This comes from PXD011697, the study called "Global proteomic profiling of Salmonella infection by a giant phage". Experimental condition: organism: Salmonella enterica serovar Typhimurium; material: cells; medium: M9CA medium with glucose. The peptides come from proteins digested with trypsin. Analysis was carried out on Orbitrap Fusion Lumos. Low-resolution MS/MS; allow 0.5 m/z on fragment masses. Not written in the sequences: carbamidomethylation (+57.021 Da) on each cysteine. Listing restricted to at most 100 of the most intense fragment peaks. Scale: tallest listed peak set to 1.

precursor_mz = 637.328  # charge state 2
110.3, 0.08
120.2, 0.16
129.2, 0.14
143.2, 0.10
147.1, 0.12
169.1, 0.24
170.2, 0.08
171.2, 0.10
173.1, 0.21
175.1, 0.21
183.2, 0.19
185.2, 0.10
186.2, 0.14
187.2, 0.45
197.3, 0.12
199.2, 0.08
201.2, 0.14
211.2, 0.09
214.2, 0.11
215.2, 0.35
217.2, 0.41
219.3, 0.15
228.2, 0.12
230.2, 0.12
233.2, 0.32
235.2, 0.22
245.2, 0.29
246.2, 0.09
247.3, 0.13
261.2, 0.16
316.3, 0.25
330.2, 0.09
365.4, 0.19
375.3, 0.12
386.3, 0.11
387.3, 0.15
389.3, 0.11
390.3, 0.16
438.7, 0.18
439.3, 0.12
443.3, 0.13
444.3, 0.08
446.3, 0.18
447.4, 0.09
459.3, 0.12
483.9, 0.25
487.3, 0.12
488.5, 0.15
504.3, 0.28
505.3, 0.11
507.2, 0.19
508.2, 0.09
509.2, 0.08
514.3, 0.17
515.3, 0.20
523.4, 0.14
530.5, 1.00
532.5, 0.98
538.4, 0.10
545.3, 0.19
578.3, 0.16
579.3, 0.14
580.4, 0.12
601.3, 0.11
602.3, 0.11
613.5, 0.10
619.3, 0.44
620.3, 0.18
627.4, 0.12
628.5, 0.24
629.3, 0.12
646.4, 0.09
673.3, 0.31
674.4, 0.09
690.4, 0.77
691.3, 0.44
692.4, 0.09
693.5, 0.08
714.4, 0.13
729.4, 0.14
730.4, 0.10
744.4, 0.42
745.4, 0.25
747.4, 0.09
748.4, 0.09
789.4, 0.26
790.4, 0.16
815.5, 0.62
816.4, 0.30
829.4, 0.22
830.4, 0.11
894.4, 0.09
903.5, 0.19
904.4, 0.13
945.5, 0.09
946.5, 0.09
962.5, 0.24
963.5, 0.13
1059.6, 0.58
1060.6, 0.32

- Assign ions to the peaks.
  530.5 y_10++, 815.5 y_8, 1059.6 y_10, 187.2 a_2, 744.4 y_7, 215.2 b_2, 1060.6 y_10 M+1, 673.3 y_6, 816.4 y_8 M+1, 745.4 y_7 M+1, 628.5 precursor-H2O++, 962.5 y_9, 175.1 y_1, 545.3 y_5, 446.3 y_4, 120.2 F immonium, 729.4 b_7, 963.5 y_9 M+1, 375.3 y_3, 459.3 b_4, 601.3 b_6, 674.4 y_6 M+1, 945.5 y_9-NH3

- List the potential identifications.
  [Delta:H(2)C(2)]-STPFAAQVAAER
Reliability: 85%

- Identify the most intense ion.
  What appears at m/z 530.5 is y_10++, namely the last 10 residues (PFAAQVAAER), charge 2+.

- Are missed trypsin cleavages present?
  Zero missed sites.

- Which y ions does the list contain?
  y1, y3, y4, y5, y6, y7, y8, y9 and y10.

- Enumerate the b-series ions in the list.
  b2, b4, b6 and b7.